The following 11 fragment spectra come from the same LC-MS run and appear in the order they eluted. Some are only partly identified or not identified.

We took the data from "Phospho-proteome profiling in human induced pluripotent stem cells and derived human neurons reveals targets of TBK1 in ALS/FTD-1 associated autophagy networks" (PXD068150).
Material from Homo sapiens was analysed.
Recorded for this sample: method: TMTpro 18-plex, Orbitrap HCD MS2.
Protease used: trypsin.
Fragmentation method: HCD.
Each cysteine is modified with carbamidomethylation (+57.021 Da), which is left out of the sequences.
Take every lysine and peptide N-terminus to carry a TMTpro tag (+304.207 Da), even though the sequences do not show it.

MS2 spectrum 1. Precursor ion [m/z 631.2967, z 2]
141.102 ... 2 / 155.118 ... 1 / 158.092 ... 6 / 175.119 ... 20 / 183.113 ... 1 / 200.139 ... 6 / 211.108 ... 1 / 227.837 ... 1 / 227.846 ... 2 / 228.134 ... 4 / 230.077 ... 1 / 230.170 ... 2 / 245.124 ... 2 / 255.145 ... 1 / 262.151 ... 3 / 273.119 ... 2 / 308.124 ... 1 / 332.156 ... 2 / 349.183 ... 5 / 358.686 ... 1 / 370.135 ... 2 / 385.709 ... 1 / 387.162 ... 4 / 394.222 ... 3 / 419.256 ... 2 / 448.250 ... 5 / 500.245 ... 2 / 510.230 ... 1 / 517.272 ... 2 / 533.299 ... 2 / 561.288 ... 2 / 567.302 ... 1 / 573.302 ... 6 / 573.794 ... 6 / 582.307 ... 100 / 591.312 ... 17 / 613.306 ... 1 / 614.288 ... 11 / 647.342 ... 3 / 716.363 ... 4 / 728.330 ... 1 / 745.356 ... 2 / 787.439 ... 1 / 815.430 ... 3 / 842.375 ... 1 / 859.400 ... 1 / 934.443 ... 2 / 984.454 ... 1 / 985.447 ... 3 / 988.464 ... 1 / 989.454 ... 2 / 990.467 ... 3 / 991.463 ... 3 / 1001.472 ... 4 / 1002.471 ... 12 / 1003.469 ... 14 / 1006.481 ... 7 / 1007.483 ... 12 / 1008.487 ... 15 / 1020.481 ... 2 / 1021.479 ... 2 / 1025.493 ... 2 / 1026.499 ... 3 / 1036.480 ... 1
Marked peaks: y_1 (175.12) | y_2 (262.15) | y_3 (349.18) | y_4 (448.25) | b_1 (419.26) | b_2 (533.30) | b_3 (647.34) | y_1-NH3 (158.09) | y_2-NH3 (245.12) | y_3-NH3 (332.16) | y_5-H3PO4 (517.27) | y_7-H3PO4 (745.36) | b_4-H3PO4 (716.36) | b_5-H3PO4 (815.43) | parent-H3PO4²⁺ (582.31)
Suggested sequence: NNNS(+79.97)VSSR (probable, 95%)

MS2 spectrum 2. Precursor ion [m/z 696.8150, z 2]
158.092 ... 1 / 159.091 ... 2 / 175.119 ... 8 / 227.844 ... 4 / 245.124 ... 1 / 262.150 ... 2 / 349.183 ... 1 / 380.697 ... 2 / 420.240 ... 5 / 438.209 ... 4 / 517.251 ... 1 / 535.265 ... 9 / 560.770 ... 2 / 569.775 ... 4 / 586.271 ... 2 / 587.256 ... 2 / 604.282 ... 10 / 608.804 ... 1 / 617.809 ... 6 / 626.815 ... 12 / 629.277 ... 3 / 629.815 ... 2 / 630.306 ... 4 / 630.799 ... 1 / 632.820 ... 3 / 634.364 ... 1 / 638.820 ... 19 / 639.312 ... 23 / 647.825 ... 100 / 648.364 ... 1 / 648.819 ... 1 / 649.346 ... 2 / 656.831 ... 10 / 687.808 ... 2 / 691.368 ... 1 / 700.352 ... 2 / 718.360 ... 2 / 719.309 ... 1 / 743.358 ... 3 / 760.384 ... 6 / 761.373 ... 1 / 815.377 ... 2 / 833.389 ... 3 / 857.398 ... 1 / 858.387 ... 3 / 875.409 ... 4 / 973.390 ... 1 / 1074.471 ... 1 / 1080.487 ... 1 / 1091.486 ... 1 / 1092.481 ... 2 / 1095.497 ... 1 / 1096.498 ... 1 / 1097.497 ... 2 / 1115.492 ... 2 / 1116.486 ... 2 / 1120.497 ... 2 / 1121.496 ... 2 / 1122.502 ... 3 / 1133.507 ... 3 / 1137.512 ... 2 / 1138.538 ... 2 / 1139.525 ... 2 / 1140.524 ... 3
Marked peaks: y_1 (175.12) | y_2 (262.15) | y_7 (973.39) | b_1 (420.24) | b_2 (535.27) | b_3 (691.37) | y_1-NH3 (158.09) | y_2-NH3 (245.12) | y_5-H3PO4 (604.28) | y_7-H3PO4 (875.41) | y_7-H3PO4²⁺ (438.21) | b_4-H2O (760.38) | b_4-NH3 (761.37) | b_4-H2O²⁺ (380.70) | b_7-H3PO4²⁺ (560.77) | parent-H3PO4²⁺ (647.83) | parent-H2O²⁺ (687.81) | immonium W (159.09)
Suggested sequence: DDRSWS(+79.97)SR (favoured, 80%) or DDRS(+79.97)WSSR (outside chance, 15%)
Localization is not certain.

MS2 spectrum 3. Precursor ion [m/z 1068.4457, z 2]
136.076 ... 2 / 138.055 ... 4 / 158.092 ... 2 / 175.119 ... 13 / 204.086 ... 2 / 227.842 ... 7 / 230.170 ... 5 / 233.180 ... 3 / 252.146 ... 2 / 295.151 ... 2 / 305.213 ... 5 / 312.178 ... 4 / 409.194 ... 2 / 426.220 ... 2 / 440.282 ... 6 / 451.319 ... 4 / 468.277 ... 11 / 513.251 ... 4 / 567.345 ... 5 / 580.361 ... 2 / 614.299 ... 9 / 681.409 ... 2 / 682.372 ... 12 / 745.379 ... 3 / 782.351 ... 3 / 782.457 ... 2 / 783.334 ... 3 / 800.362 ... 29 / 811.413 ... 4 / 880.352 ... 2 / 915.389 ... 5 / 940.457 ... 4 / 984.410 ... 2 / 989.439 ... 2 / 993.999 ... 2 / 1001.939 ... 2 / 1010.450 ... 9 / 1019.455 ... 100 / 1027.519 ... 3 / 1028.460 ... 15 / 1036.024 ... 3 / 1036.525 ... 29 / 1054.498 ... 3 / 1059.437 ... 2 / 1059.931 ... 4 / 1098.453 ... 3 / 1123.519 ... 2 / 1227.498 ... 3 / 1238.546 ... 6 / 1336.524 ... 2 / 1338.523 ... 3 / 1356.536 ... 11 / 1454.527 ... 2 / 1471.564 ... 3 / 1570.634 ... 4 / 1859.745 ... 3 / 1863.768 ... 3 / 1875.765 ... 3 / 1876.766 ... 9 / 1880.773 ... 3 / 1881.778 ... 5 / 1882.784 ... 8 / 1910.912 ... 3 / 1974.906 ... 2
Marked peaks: y_1 (175.12) | y_2 (312.18) | y_3 (426.22) | y_4 (513.25) | y_5 (614.30) | y_7 (800.36) | y_8 (915.39) | y_12 (1454.53) | b_1 (468.28) | b_2 (567.35) | b_3 (682.37) | b_4 (811.41) | b_5 (940.46) | b_6 (1054.50) | b_8 (1336.52) | y_1-NH3 (158.09) | y_2-NH3 (295.15) | y_3-NH3 (409.19) | y_7-H2O (782.35) | y_7-NH3 (783.33) | y_9-H3PO4 (984.41) | y_10-H3PO4 (1098.45) | y_11-H3PO4 (1227.50) | y_12-H3PO4 (1356.54) | y_13-H3PO4 (1471.56) | y_14-H3PO4 (1570.63) | b_7-H3PO4 (1123.52) | b_8-H3PO4 (1238.55) | a_1 (440.28) | parent-H3PO4²⁺ (1019.46) | parent-H2O²⁺ (1059.44) | parent-NH3²⁺ (1059.93) | immonium Y (136.08) | tag ion (305.21)
Suggested sequence: YVDEENS(+79.97)DGETSNHR (secure, 99%)

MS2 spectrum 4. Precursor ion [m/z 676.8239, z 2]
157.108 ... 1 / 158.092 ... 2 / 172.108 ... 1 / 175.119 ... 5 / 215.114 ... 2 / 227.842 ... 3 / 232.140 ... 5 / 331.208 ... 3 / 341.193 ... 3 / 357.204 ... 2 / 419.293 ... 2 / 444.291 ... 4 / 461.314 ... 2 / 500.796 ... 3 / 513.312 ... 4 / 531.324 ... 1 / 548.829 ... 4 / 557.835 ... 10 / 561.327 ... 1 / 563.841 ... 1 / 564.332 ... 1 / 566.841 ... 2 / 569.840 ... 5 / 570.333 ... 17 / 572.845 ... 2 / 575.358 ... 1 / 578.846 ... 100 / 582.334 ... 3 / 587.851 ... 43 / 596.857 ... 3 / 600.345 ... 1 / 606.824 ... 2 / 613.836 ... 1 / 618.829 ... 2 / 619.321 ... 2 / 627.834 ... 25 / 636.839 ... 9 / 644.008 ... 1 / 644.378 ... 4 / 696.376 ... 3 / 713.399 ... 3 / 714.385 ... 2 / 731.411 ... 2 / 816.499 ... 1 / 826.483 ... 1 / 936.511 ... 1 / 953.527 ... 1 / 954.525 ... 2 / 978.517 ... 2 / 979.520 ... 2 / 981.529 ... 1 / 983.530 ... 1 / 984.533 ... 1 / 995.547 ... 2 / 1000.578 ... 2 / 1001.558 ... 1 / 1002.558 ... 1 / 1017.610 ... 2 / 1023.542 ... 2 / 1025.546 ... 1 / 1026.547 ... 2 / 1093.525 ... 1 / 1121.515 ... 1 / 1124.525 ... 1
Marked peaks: y_1 (175.12) | y_2 (232.14) | y_3 (331.21) | y_4 (444.29) | b_1 (461.31) | b_2 (575.36) | b_6 (1121.52) | y_1-H2O (157.11) | y_1-NH3 (158.09) | y_2-NH3 (215.11) | y_5-H3PO4 (513.31) | b_3-H3PO4 (644.38) | parent-H3PO4²⁺ (627.83)
Suggested sequence: RNS(+79.97)S(+79.97)IVGR (secure, 99%)

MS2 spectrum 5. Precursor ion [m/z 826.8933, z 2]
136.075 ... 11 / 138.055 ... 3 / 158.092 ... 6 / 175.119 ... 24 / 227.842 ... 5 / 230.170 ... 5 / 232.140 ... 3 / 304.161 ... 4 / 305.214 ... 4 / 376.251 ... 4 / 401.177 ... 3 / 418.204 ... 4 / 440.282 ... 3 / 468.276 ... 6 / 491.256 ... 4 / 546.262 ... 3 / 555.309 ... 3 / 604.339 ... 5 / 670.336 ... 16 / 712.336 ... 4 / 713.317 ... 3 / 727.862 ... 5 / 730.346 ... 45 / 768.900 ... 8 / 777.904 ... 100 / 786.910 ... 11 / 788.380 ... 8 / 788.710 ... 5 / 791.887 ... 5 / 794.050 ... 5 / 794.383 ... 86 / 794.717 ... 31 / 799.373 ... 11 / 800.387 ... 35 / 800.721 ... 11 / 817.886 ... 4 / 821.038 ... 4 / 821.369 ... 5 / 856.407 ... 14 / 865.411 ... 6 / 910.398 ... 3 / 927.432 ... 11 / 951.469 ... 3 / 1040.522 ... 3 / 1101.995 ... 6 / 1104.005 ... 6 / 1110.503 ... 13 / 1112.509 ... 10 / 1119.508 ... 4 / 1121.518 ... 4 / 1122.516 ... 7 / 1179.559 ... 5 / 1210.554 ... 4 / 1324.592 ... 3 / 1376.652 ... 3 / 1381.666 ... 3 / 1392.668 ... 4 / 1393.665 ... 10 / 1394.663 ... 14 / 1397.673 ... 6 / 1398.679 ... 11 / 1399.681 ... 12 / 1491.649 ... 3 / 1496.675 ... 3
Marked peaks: y_1 (175.12) | y_2 (232.14) | y_5 (491.26) | y_6 (604.34) | b_1 (376.25) | y_1-NH3 (158.09) | y_13-H3PO4 (1179.56) | b_4-H2O (713.32) | b_8-H3PO4 (951.47) | parent-H3PO4²⁺ (777.90) | parent-H2O²⁺ (817.89) | tag ion (305.21)
Suggested sequence: ATS(+79.97)SSSGSLSATGR (outside chance, 35%) or ATSS(+79.97)SSGSLSATGR (outside chance, 25%) or AT(+79.97)SSSSGSLSATGR (outside chance, 15%) or ATSSS(+79.97)SGSLSATGR (outside chance, 5%)
Localization is not certain.

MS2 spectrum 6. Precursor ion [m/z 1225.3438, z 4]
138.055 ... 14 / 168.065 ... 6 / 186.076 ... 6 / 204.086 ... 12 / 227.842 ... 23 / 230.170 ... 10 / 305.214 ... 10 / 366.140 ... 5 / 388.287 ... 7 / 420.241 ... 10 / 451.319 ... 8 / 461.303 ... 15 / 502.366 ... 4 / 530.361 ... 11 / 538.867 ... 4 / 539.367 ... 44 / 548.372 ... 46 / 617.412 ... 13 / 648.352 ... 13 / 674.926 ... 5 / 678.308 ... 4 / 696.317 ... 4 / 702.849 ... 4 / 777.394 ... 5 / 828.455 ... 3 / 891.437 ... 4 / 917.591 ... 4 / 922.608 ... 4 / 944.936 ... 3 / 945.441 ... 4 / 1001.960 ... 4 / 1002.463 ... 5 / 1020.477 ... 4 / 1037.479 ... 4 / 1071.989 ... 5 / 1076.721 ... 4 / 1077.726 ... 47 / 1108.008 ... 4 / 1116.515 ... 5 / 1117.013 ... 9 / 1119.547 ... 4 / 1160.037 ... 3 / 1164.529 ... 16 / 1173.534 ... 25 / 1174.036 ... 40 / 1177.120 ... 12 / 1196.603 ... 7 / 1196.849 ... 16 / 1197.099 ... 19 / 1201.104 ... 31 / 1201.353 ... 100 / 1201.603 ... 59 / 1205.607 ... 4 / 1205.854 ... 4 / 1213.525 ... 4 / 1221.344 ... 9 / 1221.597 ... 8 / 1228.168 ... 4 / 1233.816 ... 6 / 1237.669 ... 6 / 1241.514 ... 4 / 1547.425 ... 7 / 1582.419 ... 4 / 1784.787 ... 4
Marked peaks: y_1 (451.32) | y_2 (548.37) | y_4 (1077.73) | y_4²⁺ (539.37) | y_6 (1233.82) | y_6²⁺ (617.41) | b_1 (420.24) | b_3 (648.35) | b_4 (777.39) | b_5 (891.44) | b_6 (1020.48) | b_7 (1119.55) | b_9²⁺ (702.85) | b_13²⁺ (944.94) | b_14²⁺ (1001.96) | b_15²⁺ (1037.48) | b_17²⁺ (1116.52) | b_18²⁺ (1173.53) | y_2-H2O (530.36) | y_18-H3PO4²⁺ (1228.17) | b_6-H2O (1002.46) | b_16-H2O²⁺ (1071.99) | b_17-NH3²⁺ (1108.01) | b_18-H2O²⁺ (1164.53) | tag ion (305.21) | b_13²⁺ 13C (945.44) | b_17²⁺ 13C (1117.01) | b_18²⁺ 13C (1174.04)
Suggested sequence: DLDENEVERPEEENASANPPS(+79.97)GIEDETAENGVPKPK (uncertain, 45%) or DLDENEVERPEEENASANPPSGIEDET(+79.97)AENGVPKPK (outside chance, 25%) or DLDENEVERPEEENAS(+79.97)ANPPSGIEDETAENGVPKPK (outside chance, 20%)
Localization is not certain.

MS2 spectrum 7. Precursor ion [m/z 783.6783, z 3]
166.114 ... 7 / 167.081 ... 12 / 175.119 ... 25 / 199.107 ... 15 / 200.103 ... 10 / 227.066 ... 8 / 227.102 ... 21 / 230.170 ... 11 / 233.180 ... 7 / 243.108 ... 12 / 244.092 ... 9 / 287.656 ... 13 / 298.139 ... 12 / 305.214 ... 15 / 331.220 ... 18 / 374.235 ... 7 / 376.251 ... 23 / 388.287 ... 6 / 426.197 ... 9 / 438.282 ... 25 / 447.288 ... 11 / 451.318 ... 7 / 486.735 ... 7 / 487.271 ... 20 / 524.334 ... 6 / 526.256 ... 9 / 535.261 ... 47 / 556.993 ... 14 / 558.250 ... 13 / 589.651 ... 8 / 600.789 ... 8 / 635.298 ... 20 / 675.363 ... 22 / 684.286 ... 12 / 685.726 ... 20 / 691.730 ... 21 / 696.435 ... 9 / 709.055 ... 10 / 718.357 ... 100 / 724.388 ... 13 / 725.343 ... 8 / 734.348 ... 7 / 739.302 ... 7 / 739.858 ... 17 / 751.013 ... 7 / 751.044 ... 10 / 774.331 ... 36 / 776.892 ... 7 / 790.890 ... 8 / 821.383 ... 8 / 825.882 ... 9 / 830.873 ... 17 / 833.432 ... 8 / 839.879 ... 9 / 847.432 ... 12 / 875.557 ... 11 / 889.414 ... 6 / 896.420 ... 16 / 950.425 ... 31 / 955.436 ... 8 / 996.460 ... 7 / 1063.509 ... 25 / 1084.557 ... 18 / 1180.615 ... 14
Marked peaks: y_1 (175.12) | y_2 (331.22) | y_2²⁺ (166.11) | y_4²⁺ (287.66) | y_7²⁺ (486.74) | y_8²⁺ (535.26) | b_1 (376.25) | b_4 (675.36) | b_6 (833.43) | y_7-NH3 (955.44) | y_8-H2O²⁺ (526.26) | parent-H3PO4³⁺ (751.01) | internal-PPWDQD (739.30) | tag ion (305.21)
Suggested sequence: APSDTGS(+79.97)LS(+79.97)PPWDQDRR (favoured, 80%) or APSDT(+79.97)GSLS(+79.97)PPWDQDRR (outside chance, 10%)
Localization is not certain.

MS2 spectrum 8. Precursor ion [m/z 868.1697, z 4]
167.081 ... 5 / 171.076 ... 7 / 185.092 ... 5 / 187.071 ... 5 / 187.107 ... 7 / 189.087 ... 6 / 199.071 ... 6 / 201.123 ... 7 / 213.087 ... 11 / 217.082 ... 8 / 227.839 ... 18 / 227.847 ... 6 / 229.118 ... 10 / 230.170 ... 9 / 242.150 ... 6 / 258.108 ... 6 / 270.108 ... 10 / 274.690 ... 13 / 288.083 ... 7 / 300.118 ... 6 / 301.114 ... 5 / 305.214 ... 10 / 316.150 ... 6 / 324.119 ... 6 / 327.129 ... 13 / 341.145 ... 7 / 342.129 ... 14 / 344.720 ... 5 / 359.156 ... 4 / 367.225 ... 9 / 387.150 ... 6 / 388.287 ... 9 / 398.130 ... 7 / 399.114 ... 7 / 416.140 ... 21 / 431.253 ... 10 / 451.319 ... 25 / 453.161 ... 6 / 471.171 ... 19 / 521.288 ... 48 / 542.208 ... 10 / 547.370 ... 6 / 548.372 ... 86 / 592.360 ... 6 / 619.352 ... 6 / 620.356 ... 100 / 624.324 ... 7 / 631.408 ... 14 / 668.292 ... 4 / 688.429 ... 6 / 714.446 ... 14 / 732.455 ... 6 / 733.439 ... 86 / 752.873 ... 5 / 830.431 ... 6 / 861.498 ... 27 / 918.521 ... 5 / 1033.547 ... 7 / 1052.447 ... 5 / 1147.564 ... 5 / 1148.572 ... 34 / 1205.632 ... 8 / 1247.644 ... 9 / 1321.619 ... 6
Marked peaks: y_1 (451.32) | y_2 (548.37) | y_2²⁺ (274.69) | y_4 (830.43) | y_7 (1147.56) | y_9 (1321.62) | b_2 (521.29) | b_3 (620.36) | b_4 (733.44) | b_5 (861.50) | b_6 (918.52) | b_7 (1033.55) | b_8 (1148.57) | b_9 (1247.64) | y_3-H3PO4 (631.41) | y_4-H3PO4 (732.46) | y_5-H3PO4²⁺ (431.25) | a_3 (592.36) | internal-TS-H2O (171.08) | internal-AD (187.07) | internal-VS (187.11) | internal-TS (189.09) | internal-SE-H2O (199.07) | internal-EV-CO (201.12) | internal-SE (217.08) | internal-EV (229.12) | internal-IQ (242.15) | internal-ADA (258.11) | internal-GDD (288.08) | internal-QGD (301.11) | internal-SEV (316.15) | internal-ADAT (359.16) | internal-GDDV (387.15) | internal-QGDD (416.14) | tag ion (305.21)
Suggested sequence: TDVIQGDDVADATSEVEVSSTSETT(+79.97)PK (probable, 95%)

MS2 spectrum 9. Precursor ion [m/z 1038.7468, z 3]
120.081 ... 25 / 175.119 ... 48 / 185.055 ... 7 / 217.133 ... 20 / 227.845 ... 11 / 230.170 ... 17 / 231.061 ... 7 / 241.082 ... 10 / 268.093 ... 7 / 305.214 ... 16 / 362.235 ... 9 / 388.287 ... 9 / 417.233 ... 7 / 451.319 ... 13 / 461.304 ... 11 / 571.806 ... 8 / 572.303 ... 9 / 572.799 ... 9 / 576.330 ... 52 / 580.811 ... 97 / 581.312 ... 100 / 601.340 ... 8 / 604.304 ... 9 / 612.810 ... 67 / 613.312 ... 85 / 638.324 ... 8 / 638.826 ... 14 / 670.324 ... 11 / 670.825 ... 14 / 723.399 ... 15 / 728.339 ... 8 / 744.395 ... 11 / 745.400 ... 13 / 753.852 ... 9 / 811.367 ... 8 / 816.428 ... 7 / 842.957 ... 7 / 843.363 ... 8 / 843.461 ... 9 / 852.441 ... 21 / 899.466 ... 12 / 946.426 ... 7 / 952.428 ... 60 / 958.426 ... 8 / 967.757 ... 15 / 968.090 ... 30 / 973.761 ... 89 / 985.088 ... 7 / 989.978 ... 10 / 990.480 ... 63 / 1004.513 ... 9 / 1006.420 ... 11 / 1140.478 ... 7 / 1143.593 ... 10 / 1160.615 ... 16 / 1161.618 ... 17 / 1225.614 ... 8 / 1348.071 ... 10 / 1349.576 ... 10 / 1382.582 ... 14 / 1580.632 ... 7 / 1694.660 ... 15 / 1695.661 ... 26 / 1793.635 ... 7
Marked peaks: y_1 (175.12) | y_7²⁺ (417.23) | y_10²⁺ (612.81) | y_11²⁺ (670.32) | b_1 (362.24) | b_2 (461.30) | b_3 (576.33) | b_4 (723.40) | b_5 (852.44) | y_5-NH3 (601.34) | y_7-NH3 (816.43) | y_10-CH4SO (1160.62) | y_10-CH4SO²⁺ (580.81) | y_11-CH4SO²⁺ (638.32) | immonium F (120.08) | tag ion (305.21) | y_10-CH4SO²⁺ 13C (581.31) | y_10²⁺ 13C (613.31) | y_11²⁺ 13C (670.83) | y_10-CH4SO 13C (1161.62)
Suggested sequence: GVDFES(+79.97)S(+79.97)EDDDDDPFM(+15.99)NTSSLRR (probable, 90%)

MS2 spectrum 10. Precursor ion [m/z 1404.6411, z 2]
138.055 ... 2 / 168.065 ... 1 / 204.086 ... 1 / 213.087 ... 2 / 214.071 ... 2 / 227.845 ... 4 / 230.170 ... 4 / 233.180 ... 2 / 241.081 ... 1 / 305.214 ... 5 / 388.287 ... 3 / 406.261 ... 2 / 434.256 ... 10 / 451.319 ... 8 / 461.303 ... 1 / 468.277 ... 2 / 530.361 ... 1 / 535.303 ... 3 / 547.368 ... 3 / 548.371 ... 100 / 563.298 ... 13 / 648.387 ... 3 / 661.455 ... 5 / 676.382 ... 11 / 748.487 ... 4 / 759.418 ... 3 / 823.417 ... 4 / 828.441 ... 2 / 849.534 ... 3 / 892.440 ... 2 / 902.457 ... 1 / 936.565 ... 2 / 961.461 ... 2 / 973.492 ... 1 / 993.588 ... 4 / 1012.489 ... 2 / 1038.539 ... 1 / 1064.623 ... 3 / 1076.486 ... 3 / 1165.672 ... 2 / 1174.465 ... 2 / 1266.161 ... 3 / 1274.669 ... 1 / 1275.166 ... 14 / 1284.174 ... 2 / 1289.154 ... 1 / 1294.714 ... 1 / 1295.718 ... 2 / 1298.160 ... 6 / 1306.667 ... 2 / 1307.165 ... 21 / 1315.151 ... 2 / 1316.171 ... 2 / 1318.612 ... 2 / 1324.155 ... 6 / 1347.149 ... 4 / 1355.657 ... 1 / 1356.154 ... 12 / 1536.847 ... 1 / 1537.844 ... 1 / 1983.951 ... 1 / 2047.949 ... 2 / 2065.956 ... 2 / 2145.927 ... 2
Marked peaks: y_1 (451.32) | y_2 (548.37) | y_3 (661.46) | y_4 (748.49) | y_5 (849.53) | y_6 (936.57) | y_7 (993.59) | y_8 (1064.62) | y_9 (1165.67) | y_10 (1294.71) | y_12 (1536.85) | b_1 (434.26) | b_2 (563.30) | b_3 (676.38) | b_4 (823.42) | y_2-H2O (530.36) | b_4-CH4SO (759.42) | b_5-H3PO4 (892.44) | b_7-H3PO4 (1174.47) | a_1 (406.26) | a_2 (535.30) | a_3 (648.39) | parent-H3PO4²⁺ (1355.66) | tag ion (305.21) | y_10 13C (1295.72) | y_12 13C (1537.84)
Suggested sequence: EELM(+15.99)S(+79.97)S(+79.97)DLEETAGSTSIPK (secure, 99%)

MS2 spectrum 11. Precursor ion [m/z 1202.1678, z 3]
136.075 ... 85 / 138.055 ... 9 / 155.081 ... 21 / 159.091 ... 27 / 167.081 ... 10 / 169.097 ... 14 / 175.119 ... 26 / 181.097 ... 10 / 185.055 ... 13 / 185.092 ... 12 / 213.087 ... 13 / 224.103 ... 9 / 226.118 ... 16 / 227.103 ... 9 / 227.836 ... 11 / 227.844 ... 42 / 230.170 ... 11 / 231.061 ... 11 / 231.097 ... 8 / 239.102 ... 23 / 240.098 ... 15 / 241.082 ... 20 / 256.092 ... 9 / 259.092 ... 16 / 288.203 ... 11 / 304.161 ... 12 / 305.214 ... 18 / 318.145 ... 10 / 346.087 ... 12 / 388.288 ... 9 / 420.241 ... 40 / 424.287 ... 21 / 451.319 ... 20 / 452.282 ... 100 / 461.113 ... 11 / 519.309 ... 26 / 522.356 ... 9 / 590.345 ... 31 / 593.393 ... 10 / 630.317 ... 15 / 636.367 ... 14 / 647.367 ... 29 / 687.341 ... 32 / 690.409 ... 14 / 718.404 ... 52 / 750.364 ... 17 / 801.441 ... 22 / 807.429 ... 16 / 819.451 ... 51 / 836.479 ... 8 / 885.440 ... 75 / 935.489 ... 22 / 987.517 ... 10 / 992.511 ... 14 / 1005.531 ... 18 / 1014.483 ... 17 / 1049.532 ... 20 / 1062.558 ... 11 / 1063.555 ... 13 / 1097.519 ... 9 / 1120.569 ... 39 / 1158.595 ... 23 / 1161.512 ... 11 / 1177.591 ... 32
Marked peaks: y_2 (239.10) | b_1 (452.28) | b_3 (636.37) | b_5 (807.43) | b_6 (935.49) | b_7 (992.51) | b_8 (1049.53) | b_9 (1120.57) | b_10 (1177.59) | a_1 (424.29) | internal-AGP (226.12) | internal-DDD (346.09) | immonium Y (136.08) | tag ion (305.21)
Suggested sequence: FPSGNQGGAGPSQGSGGGTGGS(+79.97)VYTEDNDDDLYG (outside chance, 25%) or FPSGNQGGAGPS(+79.97)QGSGGGTGGSVYTEDNDDDLYG (outside chance, 20%) or FPSGNQGGAGPSQGS(+79.97)GGGTGGSVYTEDNDDDLYG (outside chance, 15%) or FPSGNQGGAGPSQGSGGGT(+79.97)GGSVYTEDNDDDLYG (outside chance, 10%)
Localization is not certain.